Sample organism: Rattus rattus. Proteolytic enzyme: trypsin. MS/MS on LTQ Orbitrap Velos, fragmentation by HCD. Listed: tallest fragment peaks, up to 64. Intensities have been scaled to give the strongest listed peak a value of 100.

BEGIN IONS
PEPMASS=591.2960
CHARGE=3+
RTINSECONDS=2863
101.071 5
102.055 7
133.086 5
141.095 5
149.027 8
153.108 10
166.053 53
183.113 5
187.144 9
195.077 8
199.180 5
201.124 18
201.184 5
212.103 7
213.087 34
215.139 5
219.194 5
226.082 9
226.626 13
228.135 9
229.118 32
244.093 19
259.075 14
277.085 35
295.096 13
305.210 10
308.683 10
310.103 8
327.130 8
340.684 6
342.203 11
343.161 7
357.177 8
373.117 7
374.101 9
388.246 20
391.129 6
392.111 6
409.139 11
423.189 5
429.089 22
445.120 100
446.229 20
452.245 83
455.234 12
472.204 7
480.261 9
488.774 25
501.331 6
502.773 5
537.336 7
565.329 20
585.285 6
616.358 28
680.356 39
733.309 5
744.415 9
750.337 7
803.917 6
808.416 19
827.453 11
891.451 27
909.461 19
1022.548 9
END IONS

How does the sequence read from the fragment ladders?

The 3+ precursor ion, m/z 591.2960, has neutral mass 1770.866 Da.

y ladder, starting at 19.018 for water plus a proton, read from the C-terminus:
y1 166.053: +147.035 = M(+15.99)
y2 295.096: +129.043 = E
y3 409.139: +114.043 = N
y 750.337: +341.198 = an unread stretch
Intact peptide (MH+) less the final y ion: 1021.54 = an unread stretch

With a proton (1.007) as the starting point, the b ladder from the N-terminus reads:
b1 452.245: +451.238 = M(+15.99) with the terminal +304.21
b2 565.329: +113.084 = L/I
b3 680.356: +115.027 = D
b4 808.416: +128.060 = Q
b5 909.461: +101.045 = T
b6 1022.548: +113.087 = L/I

Partial sequence: [iTRAQ8plex]-M[Oxidation]LDQTL[341.198 Da]NEM[Oxidation]. L stands for leucine or isoleucine, which have the same mass.

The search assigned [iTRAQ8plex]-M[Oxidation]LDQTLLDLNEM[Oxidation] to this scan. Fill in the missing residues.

341.198: LDL, 341.195 by calculation
The whole peptide comes to 1770.869 Da, against 1770.866 measured.

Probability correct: 0.99
Fragment matches:
166.053  y1
295.096  y2
409.139  y3
750.337  y6
452.245  b1
565.329  b2
680.356  b3
808.416  b4
909.461  b5
1022.548  b6
277.085  y2-18
391.129  y3-18
392.111  y3-17
733.309  y6-17
501.331  b2-64
616.358  b3-64
744.415  b4-64
891.451  b5-18
537.336  a2
585.285  prec-18^3
342.203  internal LLD
343.161  internal DLN
357.177  internal LDQ
472.204  internal DLNE
101.071  Imm-Q
102.055  Imm-E
305.210  intact tag